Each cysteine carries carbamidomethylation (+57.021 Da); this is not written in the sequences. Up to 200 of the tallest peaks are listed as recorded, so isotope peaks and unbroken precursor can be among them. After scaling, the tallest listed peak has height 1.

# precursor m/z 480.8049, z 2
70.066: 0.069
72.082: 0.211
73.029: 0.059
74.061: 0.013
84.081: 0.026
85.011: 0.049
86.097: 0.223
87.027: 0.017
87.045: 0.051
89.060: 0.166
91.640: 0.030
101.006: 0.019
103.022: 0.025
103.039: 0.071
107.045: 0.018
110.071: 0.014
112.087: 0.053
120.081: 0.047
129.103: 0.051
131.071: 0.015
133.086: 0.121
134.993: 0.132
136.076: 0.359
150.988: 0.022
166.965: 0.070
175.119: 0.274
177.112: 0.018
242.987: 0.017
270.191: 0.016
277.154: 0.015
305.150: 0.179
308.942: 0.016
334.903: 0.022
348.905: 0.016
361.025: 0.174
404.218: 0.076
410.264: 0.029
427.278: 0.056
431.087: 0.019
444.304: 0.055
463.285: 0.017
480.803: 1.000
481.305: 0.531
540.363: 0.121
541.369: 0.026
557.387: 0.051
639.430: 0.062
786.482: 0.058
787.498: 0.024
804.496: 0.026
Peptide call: [Formyl]-IYVLLRR
Certainty: probable, 85%
Alternatives: none found
PTMs: formylation on the N-terminus | Precursor error: +3.8 ppm | Intensity explained: 70% | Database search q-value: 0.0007 | Measured neutral mass: 959.595 Da
Ion assignments:
72.08: imm(V)
86.10: imm(L/I)
112.09: imm(R-NH3)
136.08: imm(Y)
175.12: y1
270.19: LR internal
277.15: a2
305.15: b2
404.22: b3
410.26: y6++
427.28: y3-NH3
444.30: y3
480.80: prec++
481.31: prec++ M+1
540.36: y4-NH3
541.37: y4-NH3 M+1
557.39: y4
639.43: y5-NH3
786.48: b6

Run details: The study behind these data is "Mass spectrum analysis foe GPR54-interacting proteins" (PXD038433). Organism of origin: Mus musculus. The sample: strain: RAW264.7; material: macrophage cell line whole-cell lysate; time: 20 minutes; extract: anti-Gpr54 immunoprecipitation, on-bead tryptic digest. Proteolysis: trypsin. Acquisition details: instrument Q Exactive, fragmentation HCD.